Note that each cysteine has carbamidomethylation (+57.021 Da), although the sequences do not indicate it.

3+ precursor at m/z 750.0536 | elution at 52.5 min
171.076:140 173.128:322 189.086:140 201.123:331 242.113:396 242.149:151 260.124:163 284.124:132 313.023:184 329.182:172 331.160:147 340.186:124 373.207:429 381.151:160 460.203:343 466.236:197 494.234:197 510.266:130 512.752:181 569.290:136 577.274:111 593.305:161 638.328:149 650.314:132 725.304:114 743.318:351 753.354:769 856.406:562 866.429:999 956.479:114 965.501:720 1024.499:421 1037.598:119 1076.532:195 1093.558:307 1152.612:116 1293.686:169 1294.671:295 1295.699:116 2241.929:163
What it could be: {"TSAAEGPELVSLQVLDQHPVGT": 0.99}
Formula: C97H158N26O35
Precursor error: +0.3 ppm
Explained intensity: 80%
Backbone bonds with an ion: 14 of 21
Observed mass: 2247.139 Da
Residues whose order the peaks leave open: T1-S2, G6-E8, S11-L12, P19-T22
Ions assigned: 171.076: b2-H2O, 173.128: internal SL-CO, 189.086: b2, 201.123: internal SL, 242.113: b3-H2O, 242.149: internal LQ, 260.124: b3, 284.124: internal EGP, 329.182: internal SLQ, 331.160: b4, 340.186: internal PEL, 373.207: y4, 381.151: internal DQH, 460.203: b5, 494.234: internal LDQH, 510.266: y5, 638.328: y6, 725.304: b8-H2O, 743.318: b8, 753.354: y7, 856.406: b9, 866.429: y8, 965.501: y9, 1024.499: b11-H2O, 1076.532: y10-NH3, 1093.558: y10, 1293.686: y12

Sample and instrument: Organism of origin: Homo sapiens. The method of fragmentation was HCD.